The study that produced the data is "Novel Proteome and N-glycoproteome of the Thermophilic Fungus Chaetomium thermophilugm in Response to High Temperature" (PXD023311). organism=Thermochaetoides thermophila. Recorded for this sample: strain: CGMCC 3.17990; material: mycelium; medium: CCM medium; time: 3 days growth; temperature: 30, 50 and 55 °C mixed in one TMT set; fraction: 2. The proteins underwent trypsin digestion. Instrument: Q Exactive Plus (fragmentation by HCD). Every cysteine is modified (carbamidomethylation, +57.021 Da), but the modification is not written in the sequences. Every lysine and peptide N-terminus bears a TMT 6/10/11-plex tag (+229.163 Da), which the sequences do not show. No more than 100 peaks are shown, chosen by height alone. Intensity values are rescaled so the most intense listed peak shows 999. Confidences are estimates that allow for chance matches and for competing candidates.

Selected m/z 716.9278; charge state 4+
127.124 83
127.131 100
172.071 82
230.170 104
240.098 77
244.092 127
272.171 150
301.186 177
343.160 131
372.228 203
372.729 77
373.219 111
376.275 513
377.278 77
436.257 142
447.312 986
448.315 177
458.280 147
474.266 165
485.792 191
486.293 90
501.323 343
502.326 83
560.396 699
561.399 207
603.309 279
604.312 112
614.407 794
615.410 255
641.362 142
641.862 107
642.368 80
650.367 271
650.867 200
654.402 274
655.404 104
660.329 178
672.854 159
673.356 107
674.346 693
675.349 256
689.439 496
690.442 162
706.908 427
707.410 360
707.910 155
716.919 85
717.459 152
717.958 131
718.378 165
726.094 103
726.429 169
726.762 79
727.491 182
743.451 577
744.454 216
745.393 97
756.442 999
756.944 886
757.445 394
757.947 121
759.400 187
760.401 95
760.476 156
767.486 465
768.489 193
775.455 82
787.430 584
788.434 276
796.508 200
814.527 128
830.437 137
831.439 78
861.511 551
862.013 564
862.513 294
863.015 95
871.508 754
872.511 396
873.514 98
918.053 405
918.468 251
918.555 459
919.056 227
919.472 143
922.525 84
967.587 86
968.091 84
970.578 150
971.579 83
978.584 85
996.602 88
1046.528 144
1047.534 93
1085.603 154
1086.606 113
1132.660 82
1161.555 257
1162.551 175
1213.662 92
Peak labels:
y1 +K: 376.28
y2 +A: 447.31
y3 +L: 560.40
y4 +E: 689.44
y5 +A: 760.48
b2 +DI: 458.28
b4 +PV: 654.40
b5 +I: 767.49
b7 +PN: 978.58
b10^2+ +PSH: 650.37
b11^2+ +I: 706.91
b12^2+ +V: 756.44
b14^2+ +PI: 861.51
b15^2+ +L: 918.05
b16^2+ +V: 967.59
y5-NH3: 743.45
y5-NH3^2+: 372.23
b10-H2O^2+: 641.36
internal-GN: 172.07
intact tag: 230.17
reporter: 127.12
reporter: 127.13
y5-NH3^2+ isotope: 372.73
y1 isotope: 377.28
y2 isotope: 448.32
y3 isotope: 561.40
b10-H2O^2+ isotope: 641.86
b10-H2O^2+ 2nd isotope: 642.37
b10^2+ isotope: 650.87
b4 isotope: 655.40
y4 isotope: 690.44
b11^2+ isotope: 707.41
b11^2+ 2nd isotope: 707.91
y5-NH3 isotope: 744.45
b12^2+ isotope: 756.94
b12^2+ 2nd isotope: 757.45
b12^2+ 3rd isotope: 757.95
b5 isotope: 768.49
b14^2+ isotope: 862.01
b14^2+ 2nd isotope: 862.51
b14^2+ 3rd isotope: 863.02
b15^2+ isotope: 918.56
b15^2+ 2nd isotope: 919.06
b16^2+ isotope: 968.09
First choice: DIPVIPNPSHIVPILVGNAELAK (confidence 99%)
Modifications: only the fixed ones
Intensity explained: 55%
Bonds covered: 15 of 22
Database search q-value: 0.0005
Taxon: Chaetomium thermophilum
Measured neutral mass: 2863.682 Da
Stretches of unproven order: D1-I2, P3-V4, P6-N7, P8-H10, P13-I14, G17-N18